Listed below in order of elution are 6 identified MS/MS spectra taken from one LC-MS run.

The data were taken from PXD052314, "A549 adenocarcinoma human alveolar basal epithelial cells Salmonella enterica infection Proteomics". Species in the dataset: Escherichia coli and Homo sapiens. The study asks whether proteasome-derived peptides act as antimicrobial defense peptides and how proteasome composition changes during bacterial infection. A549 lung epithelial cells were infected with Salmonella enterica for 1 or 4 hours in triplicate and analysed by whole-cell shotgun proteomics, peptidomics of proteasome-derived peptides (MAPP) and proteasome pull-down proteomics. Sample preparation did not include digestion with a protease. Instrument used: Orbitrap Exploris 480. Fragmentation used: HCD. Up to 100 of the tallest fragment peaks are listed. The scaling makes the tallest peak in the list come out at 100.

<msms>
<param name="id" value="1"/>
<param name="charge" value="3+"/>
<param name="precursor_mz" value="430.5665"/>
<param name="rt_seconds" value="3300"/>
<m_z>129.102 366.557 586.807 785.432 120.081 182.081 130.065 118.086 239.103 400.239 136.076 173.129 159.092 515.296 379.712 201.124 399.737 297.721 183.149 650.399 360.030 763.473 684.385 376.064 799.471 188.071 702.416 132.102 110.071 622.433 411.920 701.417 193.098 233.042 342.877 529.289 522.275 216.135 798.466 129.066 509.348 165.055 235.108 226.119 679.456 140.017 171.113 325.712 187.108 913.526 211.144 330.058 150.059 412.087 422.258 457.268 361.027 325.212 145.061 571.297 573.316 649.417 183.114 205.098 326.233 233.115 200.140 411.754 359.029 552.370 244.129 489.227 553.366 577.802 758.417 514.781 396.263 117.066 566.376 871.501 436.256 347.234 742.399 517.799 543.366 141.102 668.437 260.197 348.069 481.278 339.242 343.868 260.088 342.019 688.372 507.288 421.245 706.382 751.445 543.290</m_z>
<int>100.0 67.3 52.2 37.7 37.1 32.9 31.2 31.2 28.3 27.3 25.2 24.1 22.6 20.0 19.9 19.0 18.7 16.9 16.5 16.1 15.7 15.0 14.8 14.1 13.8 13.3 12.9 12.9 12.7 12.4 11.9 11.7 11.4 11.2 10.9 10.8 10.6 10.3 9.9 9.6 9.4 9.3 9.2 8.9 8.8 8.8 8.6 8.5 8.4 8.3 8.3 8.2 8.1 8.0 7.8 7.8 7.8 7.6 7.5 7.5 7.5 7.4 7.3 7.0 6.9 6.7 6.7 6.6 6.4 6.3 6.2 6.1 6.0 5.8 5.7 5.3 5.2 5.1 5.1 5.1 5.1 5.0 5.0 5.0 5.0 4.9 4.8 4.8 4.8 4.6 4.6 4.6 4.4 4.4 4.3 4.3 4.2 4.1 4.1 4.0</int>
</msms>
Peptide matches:
1. SGDKTIRIWDV | 99%
Precursor error: +0.1 ppm | Stretches of unproven order: S1-G2, K4-T5
Identified fragments: 118.086 is y1 | 233.115 is y2 | 688.372 is y5 | 573.316 is y9^2+ | 145.061 is b2 | 260.088 is b3 | 489.227 is b5 | 758.417 is b7 | 379.712 is b7^2+ | 871.501 is b8 | 436.256 is b8^2+ | 529.289 is b9^2+ | 586.807 is b10^2+ | 507.288 is y8-NH3^2+ | 577.802 is b10-H2O^2+ | 117.066 is a2 | 159.092 is W immonium

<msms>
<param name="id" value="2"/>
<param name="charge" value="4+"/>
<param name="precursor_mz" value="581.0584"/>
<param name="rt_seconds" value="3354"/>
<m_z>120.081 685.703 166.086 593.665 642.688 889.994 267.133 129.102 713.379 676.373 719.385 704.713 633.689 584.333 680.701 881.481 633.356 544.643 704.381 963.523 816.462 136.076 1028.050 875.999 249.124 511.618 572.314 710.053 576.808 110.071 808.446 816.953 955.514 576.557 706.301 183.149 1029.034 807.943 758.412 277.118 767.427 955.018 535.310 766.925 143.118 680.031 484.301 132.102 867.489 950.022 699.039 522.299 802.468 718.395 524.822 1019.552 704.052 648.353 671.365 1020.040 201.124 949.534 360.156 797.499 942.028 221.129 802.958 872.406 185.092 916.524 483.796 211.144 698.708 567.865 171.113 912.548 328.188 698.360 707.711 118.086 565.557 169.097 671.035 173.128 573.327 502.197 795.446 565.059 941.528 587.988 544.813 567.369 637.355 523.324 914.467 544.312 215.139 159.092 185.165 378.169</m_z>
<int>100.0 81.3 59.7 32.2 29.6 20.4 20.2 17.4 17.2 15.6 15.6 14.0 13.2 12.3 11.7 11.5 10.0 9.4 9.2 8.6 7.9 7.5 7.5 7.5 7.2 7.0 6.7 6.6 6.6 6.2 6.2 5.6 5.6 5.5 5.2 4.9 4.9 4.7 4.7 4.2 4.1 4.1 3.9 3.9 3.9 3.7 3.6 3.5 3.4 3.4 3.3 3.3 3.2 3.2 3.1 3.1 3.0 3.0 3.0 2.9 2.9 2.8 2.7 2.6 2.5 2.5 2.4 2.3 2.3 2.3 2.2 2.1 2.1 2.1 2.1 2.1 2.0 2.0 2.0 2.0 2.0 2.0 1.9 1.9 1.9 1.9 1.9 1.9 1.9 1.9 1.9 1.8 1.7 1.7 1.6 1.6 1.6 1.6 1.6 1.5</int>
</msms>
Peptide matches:
1. PLNPRKNRERAAEVFFETF | 90%
Precursor error: -1.4 ppm | Stretches of unproven order: P1-L2, N3-E13
Identified fragments: 166.086 is y1 | 267.133 is y2 | 211.144 is b2 | 766.925 is b13^2+ | 511.618 is b13^3+ | 816.462 is b14^2+ | 544.643 is b14^3+ | 889.994 is b15^2+ | 593.665 is b15^3+ | 963.523 is b16^2+ | 642.688 is b16^3+ | 1028.050 is b17^2+ | 685.703 is b17^3+ | 719.385 is b18^3+ | 249.124 is y2-H2O | 378.169 is y3-H2O | 802.468 is b7-H2O | 544.312 is b9-H2O^2+ | 758.412 is b13-NH3^2+ | 807.943 is b14-NH3^2+ | 881.481 is b15-NH3^2+ | 955.018 is b16-NH3^2+ | 183.149 is a2 | 576.557 is parent-H2O^4+ | 576.808 is parent-NH3^4+ | 277.118 is int(FE) | 120.081 is F immonium | 544.813 is b9-H2O^2+ M+1 | 767.427 is b13^2+ M+1 | 808.446 is b14-NH3^2+ M+1 | 955.514 is b16-NH3^2+ M+1

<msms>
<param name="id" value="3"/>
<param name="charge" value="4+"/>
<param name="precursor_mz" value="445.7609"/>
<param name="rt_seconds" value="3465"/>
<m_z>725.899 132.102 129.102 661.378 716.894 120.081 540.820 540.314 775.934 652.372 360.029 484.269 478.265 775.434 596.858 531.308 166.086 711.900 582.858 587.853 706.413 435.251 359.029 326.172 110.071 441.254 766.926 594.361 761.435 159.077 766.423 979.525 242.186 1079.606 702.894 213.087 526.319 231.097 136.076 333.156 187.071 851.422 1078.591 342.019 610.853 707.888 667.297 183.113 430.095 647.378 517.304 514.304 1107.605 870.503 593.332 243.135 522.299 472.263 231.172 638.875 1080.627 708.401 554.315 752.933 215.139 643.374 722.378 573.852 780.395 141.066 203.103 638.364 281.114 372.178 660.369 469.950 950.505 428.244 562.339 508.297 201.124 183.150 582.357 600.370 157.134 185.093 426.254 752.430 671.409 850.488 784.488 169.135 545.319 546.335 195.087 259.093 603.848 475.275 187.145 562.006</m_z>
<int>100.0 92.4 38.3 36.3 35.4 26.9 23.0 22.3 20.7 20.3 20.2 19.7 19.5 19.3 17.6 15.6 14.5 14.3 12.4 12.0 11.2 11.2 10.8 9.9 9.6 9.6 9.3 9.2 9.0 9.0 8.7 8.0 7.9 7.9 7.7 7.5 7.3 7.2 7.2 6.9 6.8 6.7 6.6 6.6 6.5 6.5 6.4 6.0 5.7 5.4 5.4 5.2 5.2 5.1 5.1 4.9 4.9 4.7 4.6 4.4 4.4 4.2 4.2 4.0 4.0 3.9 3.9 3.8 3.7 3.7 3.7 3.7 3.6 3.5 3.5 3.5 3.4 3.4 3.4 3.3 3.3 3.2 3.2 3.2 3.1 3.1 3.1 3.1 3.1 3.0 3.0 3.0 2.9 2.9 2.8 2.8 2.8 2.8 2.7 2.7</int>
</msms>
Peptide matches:
1. ETLKKALTGHLEEVVL | 99%
Precursor error: +0.2 ppm | Stretches of unproven order: E1-T2, L3-K5, T8-H10
Identified fragments: 132.102 is y1 | 231.172 is y2 | 231.097 is b2 | 600.370 is b5 | 671.409 is b6 | 784.488 is b7 | 540.314 is b10^2+ | 596.858 is b11^2+ | 661.378 is b12^2+ | 441.254 is b12^3+ | 725.899 is b13^2+ | 484.269 is b13^3+ | 775.434 is b14^2+ | 213.087 is b2-H2O | 326.172 is b3-H2O | 582.357 is b5-H2O | 531.308 is b10-H2O^2+ | 587.853 is b11-H2O^2+ | 652.372 is b12-H2O^2+ | 716.894 is b13-H2O^2+ | 766.423 is b14-H2O^2+ | 766.926 is b14-NH3^2+ | 203.103 is a2 | 141.066 is int(TG-H2O) | 159.077 is int(TG) | 187.145 is int(TL-CO) | 195.087 is int(GH) | 215.139 is int(TL) | 242.186 is int(LK) | 243.135 is int(LE) | 259.093 is int(EE) | 372.178 is int(LEE) | 110.071 is H immonium | 540.820 is b10^2+ M+1 | 775.934 is b14^2+ M+1

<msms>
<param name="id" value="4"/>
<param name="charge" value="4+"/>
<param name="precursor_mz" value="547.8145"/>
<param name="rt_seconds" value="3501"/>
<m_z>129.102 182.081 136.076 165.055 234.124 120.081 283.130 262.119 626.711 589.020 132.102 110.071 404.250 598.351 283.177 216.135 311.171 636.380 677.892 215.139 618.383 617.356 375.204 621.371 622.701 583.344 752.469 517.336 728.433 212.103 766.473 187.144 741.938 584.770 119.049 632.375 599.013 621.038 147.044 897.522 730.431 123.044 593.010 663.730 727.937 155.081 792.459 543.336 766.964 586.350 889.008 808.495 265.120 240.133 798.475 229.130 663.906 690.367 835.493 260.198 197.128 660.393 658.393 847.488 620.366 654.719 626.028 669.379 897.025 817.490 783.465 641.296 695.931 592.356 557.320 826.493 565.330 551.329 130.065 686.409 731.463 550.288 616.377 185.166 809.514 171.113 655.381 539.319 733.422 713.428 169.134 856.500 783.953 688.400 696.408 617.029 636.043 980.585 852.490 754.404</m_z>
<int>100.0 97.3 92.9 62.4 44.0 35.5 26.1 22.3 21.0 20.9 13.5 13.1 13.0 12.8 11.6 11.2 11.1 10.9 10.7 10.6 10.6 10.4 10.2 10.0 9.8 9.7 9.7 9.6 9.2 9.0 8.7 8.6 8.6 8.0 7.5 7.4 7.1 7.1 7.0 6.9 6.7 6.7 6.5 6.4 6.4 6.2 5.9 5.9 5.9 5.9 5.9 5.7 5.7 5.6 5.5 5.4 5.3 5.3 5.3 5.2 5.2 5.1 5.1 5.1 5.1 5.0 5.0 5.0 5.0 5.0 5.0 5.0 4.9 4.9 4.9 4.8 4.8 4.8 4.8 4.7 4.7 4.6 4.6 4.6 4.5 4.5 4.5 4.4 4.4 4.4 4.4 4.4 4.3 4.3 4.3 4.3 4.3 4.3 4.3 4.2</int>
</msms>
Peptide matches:
1. NFIKNHAFRLLKPGGVLTY | 99%
Precursor error: -1.3 ppm | Stretches of unproven order: N1-F2, K4-H6, A7-L11, P13-G15
Identified fragments: 182.081 is y1 | 283.130 is y2 | 262.119 is b2 | 375.204 is b3 | 754.404 is b6 | 677.892 is b11^2+ | 741.938 is b12^2+ | 847.488 is b15^2+ | 565.330 is b15^3+ | 897.025 is b16^2+ | 598.351 is b16^3+ | 636.043 is b17^3+ | 265.120 is y2-H2O | 669.379 is b11-NH3^2+ | 733.422 is b12-NH3^2+ | 234.124 is a2 | 212.103 is int(PGG) | 283.177 is int(KPG) | 311.171 is int(PGGV) | 110.071 is H immonium | 120.081 is F immonium | 136.076 is Y immonium | 897.522 is b16^2+ M+1
Further peaks fit a co-eluting peptide: SKKELKELIQKELTIGSKL, 4+, precursor 547.08. Ions: 132.102 is y1 | 216.135 is b2 | 260.198 is y2 | 404.250 is y4 | 517.336 is y5 | 618.383 is y6 | 731.463 is y7

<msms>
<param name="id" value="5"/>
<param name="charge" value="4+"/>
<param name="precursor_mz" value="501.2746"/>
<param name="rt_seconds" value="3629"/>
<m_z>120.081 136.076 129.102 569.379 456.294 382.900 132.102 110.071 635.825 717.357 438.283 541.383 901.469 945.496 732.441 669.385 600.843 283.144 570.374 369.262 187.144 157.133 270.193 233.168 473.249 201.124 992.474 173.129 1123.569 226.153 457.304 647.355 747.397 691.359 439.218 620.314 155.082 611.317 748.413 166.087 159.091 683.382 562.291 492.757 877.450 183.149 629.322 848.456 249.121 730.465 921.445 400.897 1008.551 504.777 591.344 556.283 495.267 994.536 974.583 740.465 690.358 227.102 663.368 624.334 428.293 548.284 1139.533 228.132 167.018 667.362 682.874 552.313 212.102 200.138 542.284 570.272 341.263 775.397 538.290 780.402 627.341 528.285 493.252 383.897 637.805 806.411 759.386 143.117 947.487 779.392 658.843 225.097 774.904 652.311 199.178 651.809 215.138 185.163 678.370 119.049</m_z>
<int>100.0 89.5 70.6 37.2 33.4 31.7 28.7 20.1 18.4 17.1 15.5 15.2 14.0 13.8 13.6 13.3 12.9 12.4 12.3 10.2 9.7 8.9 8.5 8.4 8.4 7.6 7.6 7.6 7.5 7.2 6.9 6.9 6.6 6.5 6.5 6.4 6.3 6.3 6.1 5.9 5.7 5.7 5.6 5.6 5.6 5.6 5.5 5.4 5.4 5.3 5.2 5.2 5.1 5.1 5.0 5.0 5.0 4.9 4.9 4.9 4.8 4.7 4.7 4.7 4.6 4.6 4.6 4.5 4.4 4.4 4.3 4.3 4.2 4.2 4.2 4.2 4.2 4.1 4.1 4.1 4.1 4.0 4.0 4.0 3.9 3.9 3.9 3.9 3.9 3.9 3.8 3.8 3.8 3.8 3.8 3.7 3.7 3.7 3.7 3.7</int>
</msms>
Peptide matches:
1. RLVSLYFDTKRYQEAL | 99%
Precursor error: +0.5 ppm | Stretches of unproven order: R1-L2, T9-A15
Identified fragments: 132.102 is y1 | 1008.551 is y8 | 504.777 is y8^2+ | 1123.569 is y9 | 562.291 is y9^2+ | 635.825 is y10^2+ | 717.357 is y11^2+ | 270.193 is b2 | 369.262 is b3 | 456.294 is b4 | 569.379 is b5 | 732.441 is b6 | 994.536 is b8 | 624.334 is b15^3+ | 438.283 is b4-H2O | 341.263 is a3 | 541.383 is a5 | 173.129 is int(SL-CO) | 201.124 is int(SL) | 120.081 is F immonium | 136.076 is Y immonium

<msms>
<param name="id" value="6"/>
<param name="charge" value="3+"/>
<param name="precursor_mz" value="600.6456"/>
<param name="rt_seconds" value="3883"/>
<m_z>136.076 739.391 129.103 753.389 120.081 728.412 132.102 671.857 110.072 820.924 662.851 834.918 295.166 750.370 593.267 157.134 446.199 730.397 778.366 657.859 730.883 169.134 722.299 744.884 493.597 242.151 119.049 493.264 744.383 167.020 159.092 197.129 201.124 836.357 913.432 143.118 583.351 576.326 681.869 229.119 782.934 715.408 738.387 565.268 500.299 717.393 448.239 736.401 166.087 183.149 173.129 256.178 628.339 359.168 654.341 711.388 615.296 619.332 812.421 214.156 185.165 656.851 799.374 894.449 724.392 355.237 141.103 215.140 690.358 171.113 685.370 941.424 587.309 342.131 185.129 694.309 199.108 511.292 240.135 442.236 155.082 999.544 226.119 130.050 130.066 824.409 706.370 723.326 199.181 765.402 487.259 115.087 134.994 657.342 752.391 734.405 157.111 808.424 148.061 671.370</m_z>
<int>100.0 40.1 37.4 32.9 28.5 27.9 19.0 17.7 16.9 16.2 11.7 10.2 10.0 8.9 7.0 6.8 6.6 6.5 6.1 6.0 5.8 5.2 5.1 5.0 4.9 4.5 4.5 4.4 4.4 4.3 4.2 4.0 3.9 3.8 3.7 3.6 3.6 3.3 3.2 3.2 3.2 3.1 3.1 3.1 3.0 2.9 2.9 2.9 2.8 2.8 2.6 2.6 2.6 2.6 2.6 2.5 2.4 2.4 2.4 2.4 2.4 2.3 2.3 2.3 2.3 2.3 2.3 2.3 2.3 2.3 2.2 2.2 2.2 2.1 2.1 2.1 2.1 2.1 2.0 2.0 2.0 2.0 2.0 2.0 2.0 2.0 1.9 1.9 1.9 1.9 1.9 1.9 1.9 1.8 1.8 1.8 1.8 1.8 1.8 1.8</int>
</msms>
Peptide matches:
1. RVPFLDHRFSSYYL | 99%
Precursor error: -0.3 ppm | Stretches of unproven order: R1-V2, P3-F4, L5-D6, H7-R8, F9-S10
Identified fragments: 132.102 is y1 | 295.166 is y2 | 256.178 is b2 | 500.299 is b4 | 728.412 is b6 | 511.292 is b8^2+ | 628.339 is b10^2+ | 671.857 is b11^2+ | 753.389 is b12^2+ | 834.918 is b13^2+ | 120.081 is b2-NH3^2+ | 711.388 is b6-NH3 | 619.332 is b10-H2O^2+ | 662.851 is b11-H2O^2+ | 744.383 is b12-H2O^2+ | 169.134 is int(VP-CO) | 197.129 is int(VP) | 201.124 is int(LD-CO) | 229.119 is int(LD) | 110.072 is H immonium | 136.076 is Y immonium | 744.884 is b12-H2O^2+ M+1